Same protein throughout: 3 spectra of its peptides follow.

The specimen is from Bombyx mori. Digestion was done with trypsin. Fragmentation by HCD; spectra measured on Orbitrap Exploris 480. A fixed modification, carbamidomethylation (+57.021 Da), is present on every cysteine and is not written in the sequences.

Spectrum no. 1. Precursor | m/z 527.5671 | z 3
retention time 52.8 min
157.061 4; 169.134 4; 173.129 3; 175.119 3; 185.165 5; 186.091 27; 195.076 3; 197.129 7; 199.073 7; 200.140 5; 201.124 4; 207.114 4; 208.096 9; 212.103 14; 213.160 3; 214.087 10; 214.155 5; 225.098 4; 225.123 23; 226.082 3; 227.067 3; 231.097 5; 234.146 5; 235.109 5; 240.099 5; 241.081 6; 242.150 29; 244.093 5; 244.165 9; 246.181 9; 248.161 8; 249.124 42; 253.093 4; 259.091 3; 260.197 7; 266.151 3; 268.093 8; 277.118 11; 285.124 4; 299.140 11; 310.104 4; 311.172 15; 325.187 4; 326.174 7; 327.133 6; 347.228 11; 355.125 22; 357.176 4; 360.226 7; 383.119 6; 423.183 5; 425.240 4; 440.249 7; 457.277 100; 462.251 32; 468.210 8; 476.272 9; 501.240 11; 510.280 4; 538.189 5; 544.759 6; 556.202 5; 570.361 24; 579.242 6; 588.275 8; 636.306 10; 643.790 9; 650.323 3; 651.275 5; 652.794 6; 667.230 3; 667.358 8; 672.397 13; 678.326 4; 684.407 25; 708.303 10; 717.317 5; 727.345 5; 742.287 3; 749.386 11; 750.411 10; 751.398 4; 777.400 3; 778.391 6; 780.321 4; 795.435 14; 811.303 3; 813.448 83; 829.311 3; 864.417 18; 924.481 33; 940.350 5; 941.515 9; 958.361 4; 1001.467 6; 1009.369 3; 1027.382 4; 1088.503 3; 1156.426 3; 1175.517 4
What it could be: {"FEESSHDLCESLK": "secure, 99%"}
Matched peaks:
m/z 260.197: y2
m/z 347.228: y3
m/z 476.272: y4
m/z 636.306: y5
m/z 749.386: y6
m/z 864.417: y7
m/z 1001.467: y8
m/z 501.240: y8 2+
m/z 1088.503: y9
m/z 544.759: y9 2+
m/z 588.275: y10 2+
m/z 652.794: y11 2+
m/z 717.317: y12 2+
m/z 277.118: b2
m/z 643.790: y11-H2O 2+
m/z 708.303: y12-H2O 2+
m/z 249.124: a2
Apparently also in the isolation window: LQENLPNVK [z=2] - b2 242.150, y2 246.181, y3 360.226, y4 457.277, y5 570.361, y6 684.407, y7 813.448

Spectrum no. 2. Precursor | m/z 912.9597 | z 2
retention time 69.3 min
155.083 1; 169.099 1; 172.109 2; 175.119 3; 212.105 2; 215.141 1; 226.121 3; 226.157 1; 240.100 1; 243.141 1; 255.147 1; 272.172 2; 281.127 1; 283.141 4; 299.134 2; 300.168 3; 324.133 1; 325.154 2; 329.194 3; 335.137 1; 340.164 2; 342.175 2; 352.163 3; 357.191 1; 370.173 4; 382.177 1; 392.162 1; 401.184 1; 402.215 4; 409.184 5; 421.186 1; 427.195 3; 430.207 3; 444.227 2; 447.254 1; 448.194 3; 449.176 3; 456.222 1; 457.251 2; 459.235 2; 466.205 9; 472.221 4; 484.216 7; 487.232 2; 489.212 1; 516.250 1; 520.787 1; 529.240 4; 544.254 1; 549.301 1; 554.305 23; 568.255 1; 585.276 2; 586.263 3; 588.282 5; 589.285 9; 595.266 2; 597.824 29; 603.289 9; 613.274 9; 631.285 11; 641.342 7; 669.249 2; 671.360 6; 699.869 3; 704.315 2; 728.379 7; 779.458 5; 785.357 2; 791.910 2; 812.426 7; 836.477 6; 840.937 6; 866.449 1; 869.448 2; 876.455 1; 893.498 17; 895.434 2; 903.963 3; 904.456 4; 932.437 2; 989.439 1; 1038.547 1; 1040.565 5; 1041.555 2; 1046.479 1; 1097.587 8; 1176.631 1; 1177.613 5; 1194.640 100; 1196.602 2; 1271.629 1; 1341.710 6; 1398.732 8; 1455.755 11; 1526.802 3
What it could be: {"SGGPAGGFPGFGGPKPGAGPR": "secure, 99%"}
Matched peaks:
m/z 175.119: y1
m/z 272.172: y2
m/z 329.194: y3
m/z 457.251: y5
m/z 554.305: y6
m/z 779.458: y8
m/z 836.477: y9
m/z 893.498: y10
m/z 447.254: y10 2+
m/z 1040.565: y11
m/z 520.787: y11 2+
m/z 1097.587: y12
m/z 549.301: y12 2+
m/z 1194.640: y13
m/z 597.824: y13 2+
m/z 1341.710: y14
m/z 671.360: y14 2+
m/z 1398.732: y15
m/z 699.869: y15 2+
m/z 1455.755: y16
m/z 728.379: y16 2+
m/z 1526.802: y17
m/z 812.426: y18 2+
m/z 840.937: y19 2+
m/z 869.448: y20 2+
m/z 299.134: b4
m/z 370.173: b5
m/z 427.195: b6
m/z 484.216: b7
m/z 631.285: b8
m/z 785.357: b10
m/z 932.437: b11
m/z 1046.479: b13
m/z 1271.629: b15
m/z 255.147: y2-NH3
m/z 1177.613: y13-NH3
m/z 281.127: b4-H2O
m/z 352.163: b5-H2O
m/z 409.184: b6-H2O
m/z 466.205: b7-H2O
m/z 613.274: b8-H2O
m/z 456.222: a7
m/z 603.289: a8
m/z 903.963: precursor-H2O 2+
m/z 904.456: precursor-NH3 2+
m/z 155.083: int. GP
m/z 169.099: int. PA
m/z 212.105: int. GGP
m/z 226.121: int. GPA
m/z 226.157: int. PK
m/z 283.141: int. GGPA
m/z 430.207: int. PAGGF

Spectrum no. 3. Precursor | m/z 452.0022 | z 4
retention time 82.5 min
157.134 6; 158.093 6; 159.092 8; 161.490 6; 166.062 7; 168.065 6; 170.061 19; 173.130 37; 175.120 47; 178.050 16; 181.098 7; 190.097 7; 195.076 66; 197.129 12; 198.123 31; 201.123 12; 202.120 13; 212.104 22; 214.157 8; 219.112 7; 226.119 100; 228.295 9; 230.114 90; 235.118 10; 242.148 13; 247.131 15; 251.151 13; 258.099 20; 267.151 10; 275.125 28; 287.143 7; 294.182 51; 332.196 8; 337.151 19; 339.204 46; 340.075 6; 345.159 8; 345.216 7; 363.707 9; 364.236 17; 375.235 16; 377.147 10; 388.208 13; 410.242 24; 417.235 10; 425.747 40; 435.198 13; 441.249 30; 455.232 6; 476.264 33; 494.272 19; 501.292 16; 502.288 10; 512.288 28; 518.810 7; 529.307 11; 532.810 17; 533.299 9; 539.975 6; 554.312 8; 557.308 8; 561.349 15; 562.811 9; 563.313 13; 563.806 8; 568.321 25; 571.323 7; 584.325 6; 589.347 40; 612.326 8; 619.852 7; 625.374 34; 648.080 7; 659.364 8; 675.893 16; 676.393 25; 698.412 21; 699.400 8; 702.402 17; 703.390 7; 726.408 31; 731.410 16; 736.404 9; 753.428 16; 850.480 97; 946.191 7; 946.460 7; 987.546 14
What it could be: {"TQPQLLHHPQLAFFK": "secure, 99%"}
Matched peaks:
m/z 294.182: y2
m/z 441.249: y3
m/z 512.288: y4
m/z 625.374: y5
m/z 753.428: y6
m/z 850.480: y7
m/z 425.747: y7 2+
m/z 987.546: y8
m/z 494.272: y8 2+
m/z 562.811: y9 2+
m/z 675.893: y11 2+
m/z 230.114: b2
m/z 455.232: b4
m/z 736.404: y6-NH3
m/z 417.235: y7-NH3 2+
m/z 731.410: y12-NH3 2+
m/z 212.104: b2-H2O
m/z 202.120: a2
m/z 332.196: int. LAF
m/z 339.204: int. PQL
m/z 364.236: int. LLH
m/z 388.208: int. LHH
m/z 410.242: int. PQLA
m/z 476.264: int. HPQL
m/z 501.292: int. LLHH
m/z 557.308: int. PQLAF
m/z 589.347: int. PQLLH
m/z 726.408: int. PQLLHH
m/z 676.393: y11 2+ isotope

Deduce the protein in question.
STI1 domain-containing protein (101742938, A0A8R2AL80).

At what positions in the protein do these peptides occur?
TQPQLLHHPQLAFFK (22-36), FEESSHDLCESLK (202-214), SGGPAGGFPGFGGPKPGAGPR (363-383).

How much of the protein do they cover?
49 of 393 residues (12%).